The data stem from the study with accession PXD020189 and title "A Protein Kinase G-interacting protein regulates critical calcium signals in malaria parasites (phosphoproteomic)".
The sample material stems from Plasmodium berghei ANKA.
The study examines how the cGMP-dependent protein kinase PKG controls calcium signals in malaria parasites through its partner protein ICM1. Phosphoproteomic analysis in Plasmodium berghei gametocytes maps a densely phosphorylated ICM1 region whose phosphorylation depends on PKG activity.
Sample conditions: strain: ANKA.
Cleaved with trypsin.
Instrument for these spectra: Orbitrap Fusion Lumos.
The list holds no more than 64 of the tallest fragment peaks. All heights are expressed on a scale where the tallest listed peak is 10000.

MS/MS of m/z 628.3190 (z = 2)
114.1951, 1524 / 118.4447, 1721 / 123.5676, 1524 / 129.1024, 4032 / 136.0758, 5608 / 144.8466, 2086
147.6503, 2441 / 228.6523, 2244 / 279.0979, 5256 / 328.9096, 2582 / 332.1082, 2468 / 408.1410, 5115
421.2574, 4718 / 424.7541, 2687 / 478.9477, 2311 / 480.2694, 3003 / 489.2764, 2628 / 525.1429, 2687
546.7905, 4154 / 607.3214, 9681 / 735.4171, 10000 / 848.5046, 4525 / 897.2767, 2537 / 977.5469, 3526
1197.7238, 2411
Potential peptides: {"YDELKADVFR": "very strong"}
Modified residues: none; Calculated mass: 1254.6245 Da; Error: -0.8 ppm; Intensity explained: 67%; Bond coverage: 6 of 9; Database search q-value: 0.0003; Protein: Osmiophilic body protein G377 (PBANKA_1463000, A0A509B231); Species: Plasmodium berghei
Peak identities: 421.26 y3, 607.32 y5, 735.42 y6, 848.50 y7, 424.75 y7 2+, 977.55 y8, 489.28 y8 2+, 546.79 y9 2+, 279.10 b2, 408.14 b3, 480.27 y8-H2O 2+, 136.08 Imm-Y